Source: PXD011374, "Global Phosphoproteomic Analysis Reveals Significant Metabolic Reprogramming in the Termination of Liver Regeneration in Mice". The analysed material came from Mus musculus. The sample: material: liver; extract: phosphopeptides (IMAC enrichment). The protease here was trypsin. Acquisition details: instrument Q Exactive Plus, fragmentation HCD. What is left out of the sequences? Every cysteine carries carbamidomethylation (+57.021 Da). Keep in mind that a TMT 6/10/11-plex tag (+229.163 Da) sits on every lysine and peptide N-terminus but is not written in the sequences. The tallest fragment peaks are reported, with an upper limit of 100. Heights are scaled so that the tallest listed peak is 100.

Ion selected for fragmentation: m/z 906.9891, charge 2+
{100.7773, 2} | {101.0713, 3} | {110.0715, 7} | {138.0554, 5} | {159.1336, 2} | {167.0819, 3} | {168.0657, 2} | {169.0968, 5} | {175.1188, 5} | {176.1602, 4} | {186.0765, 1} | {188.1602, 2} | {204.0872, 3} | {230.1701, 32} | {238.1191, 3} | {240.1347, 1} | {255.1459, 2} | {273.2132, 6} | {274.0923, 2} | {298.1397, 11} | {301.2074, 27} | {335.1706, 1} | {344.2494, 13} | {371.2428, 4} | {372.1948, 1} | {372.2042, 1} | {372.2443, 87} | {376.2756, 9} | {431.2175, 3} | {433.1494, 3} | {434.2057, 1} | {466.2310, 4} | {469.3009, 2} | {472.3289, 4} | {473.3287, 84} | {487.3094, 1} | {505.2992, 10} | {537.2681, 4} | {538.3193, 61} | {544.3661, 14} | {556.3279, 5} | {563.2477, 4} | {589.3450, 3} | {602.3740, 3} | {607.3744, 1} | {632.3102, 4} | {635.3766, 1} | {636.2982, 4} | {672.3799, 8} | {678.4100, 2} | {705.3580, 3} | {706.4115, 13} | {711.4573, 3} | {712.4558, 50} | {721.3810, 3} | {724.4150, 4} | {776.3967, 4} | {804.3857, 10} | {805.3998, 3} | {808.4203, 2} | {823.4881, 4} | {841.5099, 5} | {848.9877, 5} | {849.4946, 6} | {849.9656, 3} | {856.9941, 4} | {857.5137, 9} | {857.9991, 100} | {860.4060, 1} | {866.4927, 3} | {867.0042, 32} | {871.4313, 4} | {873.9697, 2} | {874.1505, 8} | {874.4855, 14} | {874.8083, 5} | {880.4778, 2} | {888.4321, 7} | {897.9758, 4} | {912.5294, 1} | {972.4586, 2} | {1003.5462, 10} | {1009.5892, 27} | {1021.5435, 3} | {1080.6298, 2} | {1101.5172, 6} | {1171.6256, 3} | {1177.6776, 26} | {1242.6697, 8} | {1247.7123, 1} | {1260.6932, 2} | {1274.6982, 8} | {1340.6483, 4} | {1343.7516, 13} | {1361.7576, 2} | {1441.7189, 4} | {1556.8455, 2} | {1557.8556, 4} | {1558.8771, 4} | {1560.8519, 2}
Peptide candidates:
1) AAPS[+79.9663]PAPAEPAAPK: 0.99
Modifications: phosphorylation on S4
Formula: C73[13C]8H132N17[15N]2O25P
Precursor error: +2.6 ppm
Matched intensity: 74%
Bond coverage: 12 of 13
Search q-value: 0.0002
Source protein: BAG family molecular chaperone regulator 3 (Bag3, Q9JLV1)
Observed mass: 1811.964 Da
Order not shown by the fragments: P10-A11
Marked peaks: 857.9991 (prec-H3PO4 2+) | 372.2443 (b2) | 473.3287 (y2) | 538.3193 (b4-H3PO4) | 712.4558 (y5) | 230.1701 (intact tag) | 301.2074 (b1) | 1009.5892 (y8) | 1177.6776 (y10) | 544.3661 (y3) | 344.2494 (a2) | 1343.7516 (y12-H3PO4) | 706.4115 (b6-H3PO4) | 298.1397 (int. PAE) | 804.3857 (b6) | 1003.5462 (b9-H3PO4) | 505.2992 (y8 2+) | 376.2756 (y1) | 1242.6697 (b12-H3PO4) | 672.3799 (y12-H3PO4 2+) | 273.2132 (a1) | 1101.5172 (b9) | 841.5099 (y6) | 169.0968 (int. AP) | 466.2310 (int. PAPAE) | 537.2681 (int. PAEPAA) | 1441.7189 (y12) | 1340.6483 (b12) | 897.9758 (prec-H2O 2+) | 636.2982 (b4) | 823.4881 (y6-H2O) | 589.3450 (y10 2+) | 1171.6256 (b11-H3PO4) | 433.1494 (int. APS[+79.9663]P) | 469.3009 (b3) | 1080.6298 (y9) | 240.1347 (int. APA) | 912.5294 (y7) | 635.3766 (b5-H3PO4)